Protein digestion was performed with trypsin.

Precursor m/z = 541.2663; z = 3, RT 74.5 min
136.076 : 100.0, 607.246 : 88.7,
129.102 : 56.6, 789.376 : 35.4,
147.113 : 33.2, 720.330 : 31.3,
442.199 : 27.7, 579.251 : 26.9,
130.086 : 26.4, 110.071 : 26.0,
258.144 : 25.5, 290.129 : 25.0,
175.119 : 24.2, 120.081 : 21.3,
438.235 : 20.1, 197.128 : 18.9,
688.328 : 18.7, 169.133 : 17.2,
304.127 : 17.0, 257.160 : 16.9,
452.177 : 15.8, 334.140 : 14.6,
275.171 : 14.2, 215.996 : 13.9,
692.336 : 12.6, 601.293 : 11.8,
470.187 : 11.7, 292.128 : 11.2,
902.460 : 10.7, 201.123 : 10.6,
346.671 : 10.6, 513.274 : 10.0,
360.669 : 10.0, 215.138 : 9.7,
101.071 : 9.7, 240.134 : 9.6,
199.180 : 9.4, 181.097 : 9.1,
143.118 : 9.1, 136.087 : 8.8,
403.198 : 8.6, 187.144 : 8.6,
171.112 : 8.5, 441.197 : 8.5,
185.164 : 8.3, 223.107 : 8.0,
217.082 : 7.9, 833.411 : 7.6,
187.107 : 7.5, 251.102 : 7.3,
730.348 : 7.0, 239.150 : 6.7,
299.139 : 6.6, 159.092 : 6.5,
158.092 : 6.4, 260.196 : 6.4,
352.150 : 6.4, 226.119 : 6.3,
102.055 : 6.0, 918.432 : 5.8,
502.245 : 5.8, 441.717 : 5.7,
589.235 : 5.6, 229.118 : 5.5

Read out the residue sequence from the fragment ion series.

The precursor at m/z 541.2663 with charge 3+ has a neutral mass of 1620.777 Da.

Start at 19.018 (water plus a proton) and follow the y series from the C-terminus:
y1 147.113: +128.095 = K
y2 275.171: +128.058 = Q
y3 438.235: +163.064 = Y
y4 601.293: +163.058 = Y
y5 688.328: +87.035 = S
y6 789.376: +101.048 = T
y7 902.460: +113.084 = L/I
Delta mass, final y ion to intact peptide (MH+): 719.32 = a gap, left open

The b series goes from the N-terminus, and its starting value is a proton (1.007):
b ion 470.187: +469.180 = a gap, left open
b ion 607.246: +137.059 = H
b ion 720.330: +113.084 = L/I
b ion 833.411: +113.081 = L/I

These singly charged ions give only part of the sequence: {469.180}HLLTSYYQK. I and L are not distinguished.

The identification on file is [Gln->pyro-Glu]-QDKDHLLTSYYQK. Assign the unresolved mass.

The gap of 469.180 is [Gln->pyro-Glu]-QDKD, calculated 469.181.
The peptide's calculated mass is 1620.778 Da.

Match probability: 0.98
Annotation:
mz,ion
101.07,immonium Q
110.07,immonium H
129.10,y1-18
130.09,y1-17
136.08,immonium Y
147.11,y1
187.14,internal LT-28
197.13,internal LT-18
215.14,internal LT
223.11,internal SY-28
251.10,internal SY
257.16,y2-18
258.14,y2-17
275.17,y2
292.13,internal YQ
304.13,b5^2
334.14,internal TSY-18
352.15,internal TSY
360.67,b6^2
438.24,y3
452.18,b4-18
470.19,b4
502.25,b9-18^2
579.25,a5
589.24,b5-18
601.29,y4
607.25,b5
688.33,y5
692.34,a6
720.33,b6
789.38,y6
833.41,b7
902.46,y7